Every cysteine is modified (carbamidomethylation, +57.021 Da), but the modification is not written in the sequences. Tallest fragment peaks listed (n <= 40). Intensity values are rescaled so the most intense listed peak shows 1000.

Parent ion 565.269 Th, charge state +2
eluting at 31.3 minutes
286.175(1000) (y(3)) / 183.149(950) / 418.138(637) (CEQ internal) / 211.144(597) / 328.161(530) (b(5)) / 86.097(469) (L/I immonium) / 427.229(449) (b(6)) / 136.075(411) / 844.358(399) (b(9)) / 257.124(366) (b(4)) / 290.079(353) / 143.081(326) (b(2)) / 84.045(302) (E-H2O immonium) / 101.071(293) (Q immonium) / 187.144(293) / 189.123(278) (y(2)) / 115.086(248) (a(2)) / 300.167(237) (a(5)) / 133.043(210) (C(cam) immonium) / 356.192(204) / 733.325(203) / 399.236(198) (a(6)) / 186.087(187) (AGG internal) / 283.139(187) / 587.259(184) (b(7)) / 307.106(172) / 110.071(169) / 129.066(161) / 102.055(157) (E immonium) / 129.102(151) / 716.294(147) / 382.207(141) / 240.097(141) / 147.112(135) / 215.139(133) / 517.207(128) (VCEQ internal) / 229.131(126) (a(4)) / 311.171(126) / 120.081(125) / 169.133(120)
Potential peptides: {"AAGGAVCEQPLG": "near certain, 99%"}
Cleavages seen: 7 of 11
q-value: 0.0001
Protein: Mucin-5B (MUC5B, Q9HC84)
Protein's organism: Homo sapiens

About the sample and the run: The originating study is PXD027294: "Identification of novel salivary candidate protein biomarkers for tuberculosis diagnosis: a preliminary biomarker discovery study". Species: Homo sapiens. Sample details: material: saliva. Protein cleavage by trypsin. Instrument: Q Exactive, HCD.